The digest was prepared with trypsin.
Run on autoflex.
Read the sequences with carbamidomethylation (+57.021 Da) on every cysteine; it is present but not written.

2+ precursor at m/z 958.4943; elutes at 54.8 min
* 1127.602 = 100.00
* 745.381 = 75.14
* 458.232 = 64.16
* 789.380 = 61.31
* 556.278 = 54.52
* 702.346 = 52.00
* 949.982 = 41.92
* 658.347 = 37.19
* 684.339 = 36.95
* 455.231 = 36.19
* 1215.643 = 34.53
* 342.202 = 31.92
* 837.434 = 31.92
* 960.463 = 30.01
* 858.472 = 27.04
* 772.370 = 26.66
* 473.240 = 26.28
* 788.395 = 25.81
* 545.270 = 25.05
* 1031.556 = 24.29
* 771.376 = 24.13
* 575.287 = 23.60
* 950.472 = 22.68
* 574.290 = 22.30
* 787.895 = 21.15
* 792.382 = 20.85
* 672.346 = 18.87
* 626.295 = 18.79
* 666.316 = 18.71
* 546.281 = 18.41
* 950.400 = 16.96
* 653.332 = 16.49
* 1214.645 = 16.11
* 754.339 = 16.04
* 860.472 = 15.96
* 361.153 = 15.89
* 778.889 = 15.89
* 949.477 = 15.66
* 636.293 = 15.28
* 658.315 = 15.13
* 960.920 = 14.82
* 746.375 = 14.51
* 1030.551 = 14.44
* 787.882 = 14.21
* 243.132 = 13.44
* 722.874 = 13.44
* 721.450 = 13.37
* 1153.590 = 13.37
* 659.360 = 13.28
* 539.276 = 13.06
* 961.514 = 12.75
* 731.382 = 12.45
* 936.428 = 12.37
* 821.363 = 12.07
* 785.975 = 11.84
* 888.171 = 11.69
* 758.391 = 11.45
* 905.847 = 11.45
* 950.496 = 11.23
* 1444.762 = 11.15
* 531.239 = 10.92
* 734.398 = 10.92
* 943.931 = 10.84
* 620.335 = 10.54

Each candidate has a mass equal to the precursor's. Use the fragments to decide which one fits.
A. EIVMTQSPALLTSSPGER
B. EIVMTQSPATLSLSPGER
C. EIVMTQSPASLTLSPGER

Answer: B
Matched b and y ions stand at 13 for A, 16 for B and 14 for C.

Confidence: 0.99
Labelled peaks:
mz,ion
243.132,b2
342.202,b3
361.153,int MTQ
455.231,b4-H2O
458.232,y4
473.240,b4
545.270,y5
556.278,b5-H2O
574.290,b5
658.347,y6
684.339,b6-H2O
702.346,b6
745.381,y7
771.376,b7-H2O
772.370,b7-NH3
778.889,y15-H2O++
787.895,y15++
788.395,y15++ iso1
789.380,b7
837.434,y16++
858.472,y8
949.477,p-H2O++
949.982,p-NH3++
1030.551,y10
1127.602,y11
1153.590,b11-H2O
1214.645,y12